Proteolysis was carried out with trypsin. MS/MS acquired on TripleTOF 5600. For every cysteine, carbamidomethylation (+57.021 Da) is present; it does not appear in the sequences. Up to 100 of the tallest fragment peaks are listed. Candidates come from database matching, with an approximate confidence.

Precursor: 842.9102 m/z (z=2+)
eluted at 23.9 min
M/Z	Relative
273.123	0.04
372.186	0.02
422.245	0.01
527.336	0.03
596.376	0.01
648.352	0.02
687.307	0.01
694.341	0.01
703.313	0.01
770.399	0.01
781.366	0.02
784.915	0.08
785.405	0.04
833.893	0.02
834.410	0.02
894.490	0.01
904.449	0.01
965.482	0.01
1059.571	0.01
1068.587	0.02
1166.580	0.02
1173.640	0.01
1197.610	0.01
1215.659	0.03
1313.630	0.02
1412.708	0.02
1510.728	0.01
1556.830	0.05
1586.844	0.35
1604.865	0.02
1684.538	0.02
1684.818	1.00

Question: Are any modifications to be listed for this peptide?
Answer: Yes, the peptide bears phosphorylation on S11.

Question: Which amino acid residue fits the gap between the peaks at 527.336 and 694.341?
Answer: Between the peaks lies a gap of 167.005, matching serine (S) with phosphorylation, for which the residue mass is 166.998.

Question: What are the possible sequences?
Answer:
1. NSAVFSNALSS[+79.9663]PVRR | probable, 95%
2. NSAVFSNALS[+79.9663]SPVRR | outside chance, 5%
These differ only in where the modification sits.

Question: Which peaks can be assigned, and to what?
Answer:
- 273.12: b3
- 372.19: b4
- 527.34: y4
- 694.34: y5
- 703.31: b7-NH3
- 781.37: y6
- 833.89: p-H2O 2+
- 834.41: p-NH3 2+
- 904.45: b9
- 965.48: y8
- 1068.59: y10-H3PO4
- 1166.58: y10
- 1215.66: y11-H3PO4
- 1313.63: y11
- 1412.71: y12
- 1510.73: b14
- 1684.82: p